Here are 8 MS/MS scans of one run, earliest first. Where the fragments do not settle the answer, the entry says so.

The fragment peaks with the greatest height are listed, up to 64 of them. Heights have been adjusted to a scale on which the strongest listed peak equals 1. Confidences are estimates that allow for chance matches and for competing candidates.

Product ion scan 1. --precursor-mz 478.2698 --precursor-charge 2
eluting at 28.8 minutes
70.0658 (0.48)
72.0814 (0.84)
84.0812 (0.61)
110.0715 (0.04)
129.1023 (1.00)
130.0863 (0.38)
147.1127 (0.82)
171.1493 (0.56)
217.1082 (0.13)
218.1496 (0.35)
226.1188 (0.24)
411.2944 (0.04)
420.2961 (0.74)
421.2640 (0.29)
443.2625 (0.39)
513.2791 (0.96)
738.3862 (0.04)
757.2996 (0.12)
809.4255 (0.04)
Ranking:
  ARDAVPQAK (confidence 0.80)
Precursor neutral mass: 954.525 Da
Peak annotations: y1 = 147.1127, y2 = 218.1496, y4 = 443.2625, b5 = 513.2791, b7 = 738.3862, b8 = 809.4255, y1-H2O = 129.1023, y1-NH3 = 130.0863, int. PQ = 226.1188, P immonium = 70.0658, V immonium = 72.0814, K-NH3 immonium = 84.0812

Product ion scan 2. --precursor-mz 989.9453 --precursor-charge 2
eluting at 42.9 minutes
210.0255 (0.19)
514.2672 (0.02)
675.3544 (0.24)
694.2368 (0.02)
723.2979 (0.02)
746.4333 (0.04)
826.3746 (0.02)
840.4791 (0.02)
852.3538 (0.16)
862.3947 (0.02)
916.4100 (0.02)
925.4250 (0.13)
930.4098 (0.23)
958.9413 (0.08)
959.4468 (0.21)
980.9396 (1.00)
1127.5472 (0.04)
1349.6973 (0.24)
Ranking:
  ELRDRVNEDEHEEAHT (confidence 0.90)
Precursor mass error: -0.8 ppm | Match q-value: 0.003 | Protein: Integration host factor subunit beta (ihfB, P0A128) | Precursor neutral mass: 1977.876 Da
Peak annotations: y6 = 723.2979, y7 = 852.3538, y15^2 = 925.4250, b4 = 514.2672, b9 = 1127.5472, b13^2 = 826.3746, b15^2 = 930.4098, y15-H2O^2 = 916.4100, parent-H2O^2 = 980.9396

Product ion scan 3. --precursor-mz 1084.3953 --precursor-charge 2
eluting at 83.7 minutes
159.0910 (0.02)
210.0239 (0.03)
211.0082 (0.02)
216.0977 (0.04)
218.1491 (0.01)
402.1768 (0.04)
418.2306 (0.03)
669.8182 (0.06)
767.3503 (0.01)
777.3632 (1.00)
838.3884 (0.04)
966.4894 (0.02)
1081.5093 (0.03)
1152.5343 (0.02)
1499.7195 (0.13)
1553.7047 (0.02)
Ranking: unknown
Precursor neutral mass: 2166.776 Da

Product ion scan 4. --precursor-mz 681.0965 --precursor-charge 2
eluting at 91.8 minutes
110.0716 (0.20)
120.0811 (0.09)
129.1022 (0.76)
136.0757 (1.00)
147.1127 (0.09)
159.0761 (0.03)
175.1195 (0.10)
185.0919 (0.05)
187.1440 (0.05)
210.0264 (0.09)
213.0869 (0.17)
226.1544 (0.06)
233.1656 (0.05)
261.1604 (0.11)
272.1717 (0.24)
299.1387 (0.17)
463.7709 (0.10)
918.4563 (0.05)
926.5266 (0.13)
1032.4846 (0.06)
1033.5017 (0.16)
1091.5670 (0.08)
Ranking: no peptide assigned
Precursor neutral mass: 1360.178 Da

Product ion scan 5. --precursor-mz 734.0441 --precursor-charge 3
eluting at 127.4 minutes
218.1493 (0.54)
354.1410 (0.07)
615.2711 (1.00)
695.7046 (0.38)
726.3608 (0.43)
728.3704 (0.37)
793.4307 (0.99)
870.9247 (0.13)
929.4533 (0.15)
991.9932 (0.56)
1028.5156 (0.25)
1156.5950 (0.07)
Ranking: none found
Precursor neutral mass: 2199.110 Da

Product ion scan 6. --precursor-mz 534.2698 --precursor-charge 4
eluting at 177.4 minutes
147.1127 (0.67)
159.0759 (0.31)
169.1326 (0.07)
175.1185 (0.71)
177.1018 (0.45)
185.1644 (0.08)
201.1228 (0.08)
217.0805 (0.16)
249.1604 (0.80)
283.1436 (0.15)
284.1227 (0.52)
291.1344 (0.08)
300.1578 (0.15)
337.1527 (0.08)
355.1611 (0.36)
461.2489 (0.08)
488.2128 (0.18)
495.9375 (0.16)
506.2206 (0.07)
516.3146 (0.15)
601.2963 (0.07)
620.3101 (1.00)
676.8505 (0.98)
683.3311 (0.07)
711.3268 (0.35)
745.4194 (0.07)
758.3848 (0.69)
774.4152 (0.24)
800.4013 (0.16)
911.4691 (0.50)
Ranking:
  AGFETLYLNDVHHEFTLK (confidence 0.90)
Precursor mass error: -1.4 ppm | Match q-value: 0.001 | Protein: UvrABC system protein C (uvrC, Q88FJ7) | Precursor neutral mass: 2133.050 Da
Peak annotations: y1 = 147.1127, y6 = 774.4152, y7 = 911.4691, y10^2 = 620.3101, y11^2 = 676.8505, y12^2 = 758.3848, b5 = 506.2206, b5-H2O = 488.2128, b6-H2O = 601.2963

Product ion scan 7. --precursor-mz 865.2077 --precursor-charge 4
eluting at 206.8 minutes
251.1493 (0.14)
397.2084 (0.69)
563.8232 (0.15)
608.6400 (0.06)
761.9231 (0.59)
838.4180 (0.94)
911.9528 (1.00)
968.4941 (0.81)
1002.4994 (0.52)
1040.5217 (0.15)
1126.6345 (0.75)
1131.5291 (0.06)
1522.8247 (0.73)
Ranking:
  HLGTVGGRFDPQGPAGQFIPGLEPLEGEIVIEK (confidence 0.60)
Precursor neutral mass: 3456.802 Da
Peak annotations: y10 = 1126.6345, y10^2 = 563.8232, y14 = 1522.8247, y14^2 = 761.9231, b2 = 251.1493, b10 = 1040.5217, b17^2 = 838.4180, b18^2 = 911.9528, b19^2 = 968.4941, int. PGLE = 397.2084

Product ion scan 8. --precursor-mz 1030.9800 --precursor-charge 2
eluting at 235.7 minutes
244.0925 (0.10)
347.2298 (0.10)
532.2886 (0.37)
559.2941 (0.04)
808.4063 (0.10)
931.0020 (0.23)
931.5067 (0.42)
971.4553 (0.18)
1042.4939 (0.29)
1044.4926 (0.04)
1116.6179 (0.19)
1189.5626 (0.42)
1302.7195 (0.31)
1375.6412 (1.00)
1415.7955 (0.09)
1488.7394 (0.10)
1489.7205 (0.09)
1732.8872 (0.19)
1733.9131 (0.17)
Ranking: no peptide assigned
Precursor neutral mass: 2059.945 Da

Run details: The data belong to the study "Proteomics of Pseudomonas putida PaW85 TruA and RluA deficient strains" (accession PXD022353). The analysed material came from Pseudomonas putida KT2440. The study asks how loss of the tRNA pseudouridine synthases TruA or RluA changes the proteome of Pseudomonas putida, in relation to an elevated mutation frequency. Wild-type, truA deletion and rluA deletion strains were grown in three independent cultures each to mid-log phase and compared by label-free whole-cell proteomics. Conditions of this sample: strain: PaW85 (KT2440 isogenic); material: whole cells; genotype: wild type; medium: M9 glucose + casamino acids; time: mid-log phase. The peptides result from digestion with trypsin. The peptides were measured on LTQ Orbitrap XL.